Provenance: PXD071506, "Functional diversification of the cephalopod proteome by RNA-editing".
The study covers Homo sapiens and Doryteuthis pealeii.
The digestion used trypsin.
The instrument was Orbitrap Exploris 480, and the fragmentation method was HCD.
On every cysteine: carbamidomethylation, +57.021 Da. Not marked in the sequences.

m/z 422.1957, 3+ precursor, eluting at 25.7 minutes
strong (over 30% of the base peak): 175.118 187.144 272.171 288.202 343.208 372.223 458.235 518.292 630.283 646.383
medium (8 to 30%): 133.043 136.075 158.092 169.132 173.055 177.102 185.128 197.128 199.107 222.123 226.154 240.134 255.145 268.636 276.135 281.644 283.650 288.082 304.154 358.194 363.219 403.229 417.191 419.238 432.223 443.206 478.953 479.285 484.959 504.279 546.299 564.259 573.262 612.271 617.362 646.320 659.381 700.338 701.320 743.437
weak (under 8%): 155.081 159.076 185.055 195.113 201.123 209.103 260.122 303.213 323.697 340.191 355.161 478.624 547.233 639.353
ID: CKAGFAGDDAPR
Assignment confidence: 0.99
Alternatives: none
PTMs: only the fixed ones; Calculated monoisotopic mass: 1263.5666 Da; Mass error: -1.1 ppm; Share of listed intensity explained: 36%; Backbone bonds with an ion: 8 of 11; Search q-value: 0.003; Observed mass: 1263.565 Da
Fragment ions: y1 +R 175.118 | y2 +P 272.171 | y3 +A 343.208 | y4 +D 458.235 | y5 +D 573.262 | y6 +G 630.283 | y7 +A 701.320 | b4 417.191 | b5 +F 564.259 | y1-NH3 158.092 | y2-NH3 255.145 | y6-H2O 612.271 | b5-NH3 547.233 | a1 133.043 | internal-AGF 276.135 | internal-GDD 288.082